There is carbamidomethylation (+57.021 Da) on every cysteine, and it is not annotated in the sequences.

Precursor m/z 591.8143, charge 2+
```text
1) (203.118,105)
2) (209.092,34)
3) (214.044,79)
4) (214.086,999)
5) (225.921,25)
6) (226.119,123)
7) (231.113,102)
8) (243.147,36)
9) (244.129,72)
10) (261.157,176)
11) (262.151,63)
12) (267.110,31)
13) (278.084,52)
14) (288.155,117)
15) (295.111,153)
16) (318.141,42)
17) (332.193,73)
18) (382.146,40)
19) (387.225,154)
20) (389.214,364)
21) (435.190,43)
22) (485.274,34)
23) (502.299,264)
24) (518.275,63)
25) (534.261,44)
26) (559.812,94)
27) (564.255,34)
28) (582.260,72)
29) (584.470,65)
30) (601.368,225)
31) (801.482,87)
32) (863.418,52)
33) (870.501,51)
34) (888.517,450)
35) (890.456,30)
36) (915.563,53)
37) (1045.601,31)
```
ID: FM[Oxidation]SK[Lactyl]VIGANK, leaning
Fragment assignments:
- y8, 888.517
- y4, 389.214
- y5, 502.299
- y6, 601.368
- y2, 261.157
- internal SK[Lactyl]V, 387.225
- b2, 295.111
- internal SK[Lactyl], 288.155
- b2-CH4SO, 231.113
- parent-CH4SO++, 559.812
- y7, 801.482
- y3, 332.193
- y2-NH3, 244.129
- b4, 582.260
- y9++, 518.275
- y8-H2O, 870.501
- internal M[Oxidation]SK[Lactyl]V, 534.261
- internal M[Oxidation]SK[Lactyl], 435.190
- b3, 382.146
- y2-H2O, 243.147
- b4-H2O, 564.255
- y5-NH3, 485.274

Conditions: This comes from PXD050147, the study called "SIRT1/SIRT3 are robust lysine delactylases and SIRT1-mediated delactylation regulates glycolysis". Species sampled: Homo sapiens. The sample: strain: HepG2; material: cells; health: hepatoblastoma; genotype: SIRT1 knockout; extract: lysine lactylation peptide enrichment (pan anti-Kla). For digestion, trypsin was used. Recorded with HCD fragmentation (instrument: Q Exactive HF).